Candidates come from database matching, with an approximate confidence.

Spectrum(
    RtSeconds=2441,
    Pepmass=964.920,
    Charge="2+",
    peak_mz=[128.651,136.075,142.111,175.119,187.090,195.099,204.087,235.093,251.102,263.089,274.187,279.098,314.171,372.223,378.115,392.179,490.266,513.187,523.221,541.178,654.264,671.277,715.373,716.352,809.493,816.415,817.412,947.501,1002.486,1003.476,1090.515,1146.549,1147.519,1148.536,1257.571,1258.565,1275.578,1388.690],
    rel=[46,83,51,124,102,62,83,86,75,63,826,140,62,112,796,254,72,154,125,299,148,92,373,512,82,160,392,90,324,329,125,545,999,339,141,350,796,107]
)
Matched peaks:
175.119,y1 +R
274.187,y2 +V
490.266,y4 +TD
716.352,y6 +PQ(deam)
817.412,y7 +T
1003.476,y9 +GE
1090.515,y10 +S
1147.519,y11 +G
1275.578,y12 +Q
1388.690,y13 +L
263.089,b2 +MM
378.115,b3 +D
541.178,b4 +Y
654.264,b5 +L
1257.571,y12-H2O
1258.565,y12-NH3
235.093,a2
513.187,a4
251.102,internal DY-CO
279.098,internal DY
523.221,internal MDYL
136.075,immonium Y
Match: MMDYLQGSGETPQ(deam)TDVR - 95%
Mods: deamidation on Q13
Elemental formula: C79H125N21O31S2
Cleavages seen: 12 of 16
From protein: Neutral alpha-glucosidase AB (GANAB, Q14697)
Residues the ladder does not order: G9-E10, P12-Q13, T14-D15

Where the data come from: Organism of origin: Homo sapiens. The protease used was trypsin. Fragmentation = HCD.